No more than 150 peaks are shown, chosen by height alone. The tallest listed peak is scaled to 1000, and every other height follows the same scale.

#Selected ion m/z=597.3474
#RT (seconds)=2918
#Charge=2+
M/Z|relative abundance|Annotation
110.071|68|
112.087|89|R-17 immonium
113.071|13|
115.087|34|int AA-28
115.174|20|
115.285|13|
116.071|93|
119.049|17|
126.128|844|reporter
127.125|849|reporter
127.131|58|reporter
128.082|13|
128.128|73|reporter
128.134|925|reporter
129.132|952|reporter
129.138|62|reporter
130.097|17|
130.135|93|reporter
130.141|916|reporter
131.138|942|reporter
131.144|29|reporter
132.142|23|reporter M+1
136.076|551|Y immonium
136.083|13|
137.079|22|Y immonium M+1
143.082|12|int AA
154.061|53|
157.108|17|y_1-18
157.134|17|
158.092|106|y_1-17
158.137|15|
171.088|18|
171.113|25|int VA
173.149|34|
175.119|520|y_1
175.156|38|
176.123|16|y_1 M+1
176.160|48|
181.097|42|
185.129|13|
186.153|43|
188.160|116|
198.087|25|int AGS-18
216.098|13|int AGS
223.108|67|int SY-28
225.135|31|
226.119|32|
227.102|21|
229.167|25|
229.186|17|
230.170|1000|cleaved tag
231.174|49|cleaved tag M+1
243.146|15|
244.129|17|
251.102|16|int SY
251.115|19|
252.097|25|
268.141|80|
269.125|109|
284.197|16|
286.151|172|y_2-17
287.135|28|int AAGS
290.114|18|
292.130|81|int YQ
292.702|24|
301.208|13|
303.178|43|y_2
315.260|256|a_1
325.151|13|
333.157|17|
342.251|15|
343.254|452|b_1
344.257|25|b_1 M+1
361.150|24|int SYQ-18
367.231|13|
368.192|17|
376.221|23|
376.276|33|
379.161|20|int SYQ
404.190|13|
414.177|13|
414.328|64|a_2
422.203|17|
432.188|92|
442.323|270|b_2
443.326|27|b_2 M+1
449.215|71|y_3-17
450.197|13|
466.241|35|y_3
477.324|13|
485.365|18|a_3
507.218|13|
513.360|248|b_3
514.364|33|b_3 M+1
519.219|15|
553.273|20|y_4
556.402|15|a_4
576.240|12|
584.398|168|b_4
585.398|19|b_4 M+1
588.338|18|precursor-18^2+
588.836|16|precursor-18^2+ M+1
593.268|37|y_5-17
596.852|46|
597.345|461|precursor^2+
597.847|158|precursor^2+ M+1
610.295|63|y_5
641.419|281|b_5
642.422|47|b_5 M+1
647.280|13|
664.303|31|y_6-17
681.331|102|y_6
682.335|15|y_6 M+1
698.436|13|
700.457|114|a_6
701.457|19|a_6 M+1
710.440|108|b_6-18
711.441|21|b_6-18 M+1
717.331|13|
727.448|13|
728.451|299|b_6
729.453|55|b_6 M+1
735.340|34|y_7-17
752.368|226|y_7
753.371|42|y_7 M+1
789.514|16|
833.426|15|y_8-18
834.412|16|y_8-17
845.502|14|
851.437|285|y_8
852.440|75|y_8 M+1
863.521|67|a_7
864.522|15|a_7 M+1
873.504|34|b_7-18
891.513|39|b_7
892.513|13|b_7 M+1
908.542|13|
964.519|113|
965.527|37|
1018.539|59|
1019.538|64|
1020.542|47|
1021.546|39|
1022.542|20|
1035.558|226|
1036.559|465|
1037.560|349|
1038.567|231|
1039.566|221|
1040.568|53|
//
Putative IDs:
- [TMT6plex]-LVAAGSYQR, 99%
Chemical formula: C50[13C]4H89N14[15N]O15; Explained intensity: 79%; Backbone bonds with an ion: 8 of 8; Taxon: Homo sapiens; Neutral mass: 1192.680 Da; Order not shown by the fragments: none

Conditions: The specimen is from Homo sapiens. Enzymatic digestion was performed using trypsin. Acquisition: HCD on LTQ Orbitrap.